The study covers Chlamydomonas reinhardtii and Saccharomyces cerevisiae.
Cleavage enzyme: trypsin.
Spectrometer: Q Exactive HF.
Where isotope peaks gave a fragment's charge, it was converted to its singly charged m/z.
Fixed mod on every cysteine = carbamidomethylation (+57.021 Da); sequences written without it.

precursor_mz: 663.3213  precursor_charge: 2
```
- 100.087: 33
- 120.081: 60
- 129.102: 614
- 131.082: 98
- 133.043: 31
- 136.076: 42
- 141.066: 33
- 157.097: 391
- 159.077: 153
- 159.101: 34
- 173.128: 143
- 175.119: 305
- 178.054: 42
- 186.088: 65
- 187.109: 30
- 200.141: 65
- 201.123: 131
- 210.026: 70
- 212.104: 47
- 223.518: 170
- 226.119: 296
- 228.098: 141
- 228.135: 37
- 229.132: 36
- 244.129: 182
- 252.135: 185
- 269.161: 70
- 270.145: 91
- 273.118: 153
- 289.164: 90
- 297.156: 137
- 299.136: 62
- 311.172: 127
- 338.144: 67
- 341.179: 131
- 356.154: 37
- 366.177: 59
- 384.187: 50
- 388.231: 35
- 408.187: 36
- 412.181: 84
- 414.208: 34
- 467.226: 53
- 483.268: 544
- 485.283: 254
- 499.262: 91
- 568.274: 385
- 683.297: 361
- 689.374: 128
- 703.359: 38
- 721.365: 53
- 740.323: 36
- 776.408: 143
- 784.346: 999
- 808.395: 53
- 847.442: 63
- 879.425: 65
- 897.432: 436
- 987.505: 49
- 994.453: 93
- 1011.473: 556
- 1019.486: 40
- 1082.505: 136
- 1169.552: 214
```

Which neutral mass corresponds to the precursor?
1324.628 Da, i.e. (m/z − 1.00728) × 2.

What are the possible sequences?
GVSANLTDTYER - confident, 99%

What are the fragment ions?
a2 (129.102), internal SA-CO (131.082), imm Y (136.076), internal SA-H2O (141.066), b2 (157.097), internal SA (159.077), y1 (175.119), internal AN (186.088), internal VS (187.109), internal NL-CO (200.141), b3-H2O (226.119), internal NL (228.135), b3 (244.129), internal SAN (273.118), b4-H2O (297.156), b5-NH3 (412.181), y3 (467.226), y4 (568.274), y5 (683.297), y6 (784.346), y7-H2O (879.425), y7 (897.432), y8-NH3 (994.453), y8 (1011.473), y9 (1082.505), y10 (1169.552)

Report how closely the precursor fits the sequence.
The m/z should be 663.3202 in theory, so the error is +1.6 ppm.

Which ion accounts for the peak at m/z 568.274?
Ion y4 is the peak at m/z 568.274: the last 4 residues (TYER), charge 1+.

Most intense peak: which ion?
The signal at m/z 784.346 corresponds to y6, namely the last 6 residues (TDTYER), charge 1+.